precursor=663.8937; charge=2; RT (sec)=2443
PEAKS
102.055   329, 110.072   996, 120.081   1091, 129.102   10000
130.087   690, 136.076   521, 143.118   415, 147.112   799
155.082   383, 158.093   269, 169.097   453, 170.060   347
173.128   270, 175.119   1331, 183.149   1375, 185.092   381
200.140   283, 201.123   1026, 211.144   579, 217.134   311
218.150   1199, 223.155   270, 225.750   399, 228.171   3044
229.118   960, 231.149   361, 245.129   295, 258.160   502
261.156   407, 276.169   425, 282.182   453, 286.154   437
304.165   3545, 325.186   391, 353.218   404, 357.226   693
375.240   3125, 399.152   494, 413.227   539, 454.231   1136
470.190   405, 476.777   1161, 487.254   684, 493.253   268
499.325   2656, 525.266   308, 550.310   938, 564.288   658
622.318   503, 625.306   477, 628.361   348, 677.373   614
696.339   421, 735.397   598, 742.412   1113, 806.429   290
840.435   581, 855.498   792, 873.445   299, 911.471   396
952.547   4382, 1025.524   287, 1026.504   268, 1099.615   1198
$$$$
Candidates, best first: {"VKFPINEPAIAK": "50%", "VKFPINEPALAK": "50%"}
I/L variants: identical fragment masses.
Observed mass: 1325.773 Da
Fragment ions, assuming the first: 147.112 (y1+) | 218.150 (y2+) | 499.325 (y5+) | 628.361 (y6+) | 742.412 (y7+) | 855.498 (y8+) | 952.547 (y9+) | 476.777 (y9++) | 1099.615 (y10+) | 550.310 (y10++) | 228.171 (b2+) | 375.240 (b3+) | 129.102 (y1-H2O+) | 130.087 (y1-NH3+) | 200.140 (y2-H2O+) | 201.123 (y2-NH3+) | 211.144 (b2-NH3+) | 357.226 (b3-H2O+) | 169.097 (internal-PA) | 217.134 (internal-FP-CO) | 245.129 (internal-FP) | 276.169 (internal-KF) | 282.182 (internal-PAI) | 325.186 (internal-PIN) | 353.218 (internal-PAIA) | 454.231 (internal-PINE) | 622.318 (internal-PINEPA) | 102.055 (Imm-E) | 120.081 (Imm-F)

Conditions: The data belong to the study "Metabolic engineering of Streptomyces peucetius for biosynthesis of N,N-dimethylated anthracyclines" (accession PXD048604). This sample is of Streptomyces peucetius subsp. caesius origin. Proteolytic enzyme: trypsin. The spectra come from Q Exactive HF, and fragmentation was by HCD.